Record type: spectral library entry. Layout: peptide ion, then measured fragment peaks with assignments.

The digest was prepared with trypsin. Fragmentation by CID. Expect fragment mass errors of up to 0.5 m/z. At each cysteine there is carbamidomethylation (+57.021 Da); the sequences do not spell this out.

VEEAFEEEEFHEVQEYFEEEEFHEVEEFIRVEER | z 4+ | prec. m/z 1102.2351
m/z 924.8 I 20;
m/z 929.0 I 23;
m/z 968.0 I 17;
m/z 986.3 I 13;
m/z 989.1 I 27;
m/z 989.9 I 15;
m/z 995.2 I 24;
m/z 1013.4 I 17;
m/z 1015.5 I 14;
m/z 1029.1 I 12;
m/z 1030.1 I 15;
m/z 1045.1 I 60;
m/z 1053.4 I 19;
m/z 1055.5 I 29;
m/z 1056.5 I 16;
m/z 1057.3 I 32;
m/z 1059.6 I 18;
m/z 1073.5 I 13;
m/z 1076.2 I 21;
m/z 1077.7 I 17 [y8 or b17-H2O 2+];
m/z 1079.0 I 17;
m/z 1083.9 I 15;
m/z 1088.2 I 18;
m/z 1118.2 I 22 [y17 2+];
m/z 1136.4 I 16;
m/z 1141.6 I 15;
m/z 1148.4 I 14;
m/z 1149.5 I 13;
m/z 1168.8 I 13;
m/z 1171.9 I 28;
m/z 1173.7 I 19;
m/z 1174.7 I 19;
m/z 1186.1 I 19;
m/z 1191.7 I 90 [y18 2+];
m/z 1193.0 I 24;
m/z 1207.3 I 12;
m/z 1215.6 I 21 [b19 2+];
m/z 1222.6 I 12;
m/z 1229.0 I 56;
m/z 1234.4 I 29;
m/z 1235.5 I 34;
m/z 1236.3 I 13;
m/z 1268.6 I 21;
m/z 1271.9 I 35;
m/z 1273.1 I 24;
m/z 1277.8 I 84 [y29 3+];
m/z 1326.8 I 100 [y30 3+];
m/z 1327.7 I 33;
m/z 1329.0 I 25;
m/z 1337.8 I 29 [y20 2+];
m/z 1348.2 I 12;
m/z 1350.4 I 85 [y31 3+];
m/z 1351.3 I 23;
m/z 1363.3 I 13;
m/z 1368.5 I 63 [b32 3+];
m/z 1387.8 I 27;
m/z 1393.7 I 66 [y32 3+];
m/z 1394.4 I 18;
m/z 1411.6 I 24;
m/z 1430.6 I 14;
m/z 1436.4 I 17;
m/z 1451.3 I 20 [y22 2+];
m/z 1516.2 I 18;
m/z 1604.4 I 12
How sure: 99%

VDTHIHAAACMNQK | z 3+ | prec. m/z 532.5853
m/z 260.0 I 10;
m/z 262.1 I 11;
m/z 302.0 I 11;
m/z 352.1 I 15 [b6 2+];
m/z 373.7 I 17;
m/z 376.0 I 30;
m/z 377.0 I 8;
m/z 378.8 I 15;
m/z 387.5 I 23;
m/z 388.3 I 11;
m/z 389.1 I 10;
m/z 390.0 I 12;
m/z 409.1 I 12;
m/z 418.4 I 31;
m/z 419.2 I 14;
m/z 423.2 I 44 [b8 2+];
m/z 430.7 I 16;
m/z 439.1 I 75;
m/z 447.1 I 11 [y8 2+];
m/z 448.1 I 19;
m/z 455.4 I 13;
m/z 458.6 I 22;
m/z 461.2 I 100 [y12 3+];
m/z 475.2 I 16;
m/z 484.0 I 9;
m/z 485.3 I 11;
m/z 489.2 I 32;
m/z 497.0 I 8;
m/z 500.1 I 18;
m/z 506.1 I 10;
m/z 507.0 I 22;
m/z 514.1 I 25;
m/z 515.3 I 46;
m/z 516.1 I 18;
m/z 520.2 I 13 [y4];
m/z 521.1 I 13;
m/z 522.3 I 14;
m/z 523.2 I 28;
m/z 524.2 I 63;
m/z 526.6 I 31 [p-H2O 3+];
m/z 572.2 I 12 [y10 2+];
m/z 577.1 I 9;
m/z 618.2 I 47;
m/z 630.2 I 17;
m/z 676.1 I 10;
m/z 680.2 I 20 [y5];
m/z 681.2 I 8 [y5 13C];
m/z 690.3 I 11;
m/z 691.3 I 70 [y12 2+];
m/z 692.2 I 32;
m/z 703.2 I 12;
m/z 710.3 I 30;
m/z 725.4 I 10 [b13 2+];
m/z 746.2 I 48;
m/z 749.0 I 48 [y13 2+];
m/z 749.9 I 10;
m/z 751.2 I 29 [y6];
m/z 752.2 I 14 [y6 13C];
m/z 822.2 I 15;
m/z 836.3 I 13;
m/z 877.4 I 24;
m/z 878.3 I 32;
m/z 879.3 I 15;
m/z 893.3 I 8 [y8]
How sure: 99%

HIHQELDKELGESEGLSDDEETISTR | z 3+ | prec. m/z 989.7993
m/z 715.4 I 35 [b12 2+];
m/z 770.0 I 100 [y14 2+];
m/z 771.0 I 27;
m/z 774.0 I 17;
m/z 814.1 I 35;
m/z 814.7 I 22;
m/z 835.4 I 24 [y7];
m/z 861.5 I 20;
m/z 870.1 I 16;
m/z 873.2 I 40 [b7];
m/z 874.3 I 17 [b7 13C];
m/z 877.5 I 18;
m/z 884.7 I 37;
m/z 894.5 I 17;
m/z 897.4 I 31;
m/z 899.6 I 16;
m/z 908.3 I 27 [b16 2+];
m/z 914.4 I 23;
m/z 919.5 I 40 [y17 2+];
m/z 923.1 I 48;
m/z 927.1 I 17;
m/z 934.1 I 24;
m/z 935.2 I 17;
m/z 943.2 I 51;
m/z 944.3 I 25;
m/z 947.2 I 26;
m/z 950.5 I 22 [y8];
m/z 951.6 I 24;
m/z 952.6 I 22;
m/z 961.6 I 22;
m/z 963.7 I 33;
m/z 965.0 I 29;
m/z 965.6 I 27;
m/z 971.2 I 57;
m/z 971.9 I 43;
m/z 975.6 I 24;
m/z 1000.3 I 15 [b18-H2O 2+];
m/z 1001.2 I 20;
m/z 1009.6 I 20 [b18 2+];
m/z 1048.4 I 19 [y19 2+ or y9-NH3];
m/z 1065.4 I 19 [y9];
m/z 1068.7 I 16;
m/z 1105.4 I 22 [y20 2+];
m/z 1132.1 I 22;
m/z 1151.0 I 17;
m/z 1152.6 I 93 [y10];
m/z 1153.4 I 25 [y10 13C];
m/z 1187.5 I 18;
m/z 1208.9 I 17;
m/z 1218.4 I 20;
m/z 1253.7 I 40;
m/z 1265.5 I 24 [y11];
m/z 1282.3 I 45;
m/z 1303.0 I 58 [b23 2+];
m/z 1303.9 I 40;
m/z 1322.4 I 57 [y12];
m/z 1323.5 I 36 [y12 13C];
m/z 1350.0 I 15;
m/z 1359.2 I 83 [y24 2+];
m/z 1360.5 I 44;
m/z 1398.7 I 22;
m/z 1426.6 I 71;
m/z 1538.4 I 22 [y14];
m/z 1725.3 I 20
How sure: 99%